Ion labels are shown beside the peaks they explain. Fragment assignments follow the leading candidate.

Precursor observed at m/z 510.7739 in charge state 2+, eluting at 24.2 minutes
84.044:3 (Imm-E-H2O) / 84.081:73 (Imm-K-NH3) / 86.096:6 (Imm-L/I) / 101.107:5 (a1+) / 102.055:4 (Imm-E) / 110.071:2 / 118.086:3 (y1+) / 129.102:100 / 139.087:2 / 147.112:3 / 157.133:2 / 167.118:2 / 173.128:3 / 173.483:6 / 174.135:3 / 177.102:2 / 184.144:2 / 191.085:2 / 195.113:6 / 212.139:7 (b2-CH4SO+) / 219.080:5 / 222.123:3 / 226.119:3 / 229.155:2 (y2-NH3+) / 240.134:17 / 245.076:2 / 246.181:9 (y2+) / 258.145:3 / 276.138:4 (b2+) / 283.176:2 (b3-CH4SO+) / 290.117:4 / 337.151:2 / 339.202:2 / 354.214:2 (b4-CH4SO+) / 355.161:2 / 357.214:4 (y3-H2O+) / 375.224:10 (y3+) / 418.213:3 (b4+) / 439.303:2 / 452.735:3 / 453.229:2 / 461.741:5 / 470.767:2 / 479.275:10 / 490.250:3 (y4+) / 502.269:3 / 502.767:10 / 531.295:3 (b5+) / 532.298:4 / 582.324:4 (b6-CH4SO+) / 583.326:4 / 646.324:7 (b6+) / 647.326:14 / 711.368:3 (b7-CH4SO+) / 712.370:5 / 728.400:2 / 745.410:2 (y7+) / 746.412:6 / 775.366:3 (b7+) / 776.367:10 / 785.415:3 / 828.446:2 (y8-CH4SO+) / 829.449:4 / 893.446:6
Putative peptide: KM(ox)AAIDEKV, probability 0.99
Calculated monoisotopic mass: 1019.5321 Da | Explained intensity: 37% | Bonds covered: 6 of 8 | Protein's organism: Homo sapiens | Order not shown by the fragments: K1-M2

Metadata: Organism(s): Homo sapiens. Experimental condition: run type: fraction series; strain: SK-N-MC expressing HLA-A*02:01; material: cells; health: Ewing sarcoma; treatment: interferon gamma; dose: 100 IU/mL; time: 24 h; extract: HLA class I peptides (bb7.2 immunoprecipitation); fraction: 3. The analysis was done without digesting the sample with a protease. Instrument used: Orbitrap Fusion. Fragmentation used: HCD.